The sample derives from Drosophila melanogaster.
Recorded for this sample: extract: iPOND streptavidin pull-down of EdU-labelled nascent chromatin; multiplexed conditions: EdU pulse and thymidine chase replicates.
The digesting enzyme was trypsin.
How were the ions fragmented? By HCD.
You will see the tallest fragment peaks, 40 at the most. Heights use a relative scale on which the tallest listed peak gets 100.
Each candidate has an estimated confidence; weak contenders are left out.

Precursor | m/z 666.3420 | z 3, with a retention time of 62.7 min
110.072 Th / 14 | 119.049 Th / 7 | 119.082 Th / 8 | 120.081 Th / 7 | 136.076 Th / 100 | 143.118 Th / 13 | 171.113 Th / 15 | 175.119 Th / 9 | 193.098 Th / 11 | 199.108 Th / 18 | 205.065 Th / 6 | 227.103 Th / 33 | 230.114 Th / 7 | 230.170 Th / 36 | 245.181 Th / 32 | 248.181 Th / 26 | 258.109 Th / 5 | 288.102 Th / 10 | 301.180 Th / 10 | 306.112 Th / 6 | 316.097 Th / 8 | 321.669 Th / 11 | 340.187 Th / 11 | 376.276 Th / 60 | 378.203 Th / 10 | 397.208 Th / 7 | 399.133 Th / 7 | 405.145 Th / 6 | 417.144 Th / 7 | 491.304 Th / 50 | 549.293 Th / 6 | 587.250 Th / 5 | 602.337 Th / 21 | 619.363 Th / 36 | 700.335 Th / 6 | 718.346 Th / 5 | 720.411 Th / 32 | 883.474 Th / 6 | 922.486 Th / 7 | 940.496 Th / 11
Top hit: VAEGM[Oxidation]TLPELGYTQDK[TMT6plex]
Estimated probability: 0.99
Modified residues: oxidation on M5 and a TMT 6/10/11-plex tag on K16; Molecular formula: C84[13C]4H142N19[15N]O30S; Calculated mass: 1996.0026 Da; Mass error: +0.8 ppm; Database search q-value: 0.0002; From protein: Pyruvate carboxylase (Pcb, Q0E9E2); Protein positions: 353-368; Order not fixed by the main ion series: V1-A2, E3-L7, P8-L10
Peak assignments:
110.072 Th / 14 <n/a> | 119.049 Th / 7 <n/a> | 119.082 Th / 8 <n/a> | 120.081 Th / 7 <n/a> | 136.076 Th / 100 <Imm-Y> | 143.118 Th / 13 <a2> | 171.113 Th / 15 <b2> | 175.119 Th / 9 <n/a> | 193.098 Th / 11 <n/a> | 199.108 Th / 18 <internal PE-CO> | 205.065 Th / 6 <internal GM[Oxidation]> | 227.103 Th / 33 <internal PE> | 230.114 Th / 7 <internal TQ> | 230.170 Th / 36 <whole tag> | 245.181 Th / 32 <n/a> | 248.181 Th / 26 <n/a> | 258.109 Th / 5 <internal AEG> | 288.102 Th / 10 <internal GM[Oxidation]T-H2O> | 301.180 Th / 10 <y3-H2O^2> | 306.112 Th / 6 <internal GM[Oxidation]T> | 316.097 Th / 8 <n/a> | 321.669 Th / 11 <n/a> | 340.187 Th / 11 <internal LPE> | 376.276 Th / 60 <y1> | 378.203 Th / 10 <n/a> | 397.208 Th / 7 <internal PELG> | 399.133 Th / 7 <n/a> | 405.145 Th / 6 <internal AEGM[Oxidation]> | 417.144 Th / 7 <n/a> | 491.304 Th / 50 <y2> | 549.293 Th / 6 <n/a> | 587.250 Th / 5 <b6-H2O> | 602.337 Th / 21 <y3-NH3> | 619.363 Th / 36 <y3> | 700.335 Th / 6 <b7-H2O> | 718.346 Th / 5 <b7> | 720.411 Th / 32 <y4> | 883.474 Th / 6 <y5> | 922.486 Th / 7 <y6-H2O> | 940.496 Th / 11 <y6>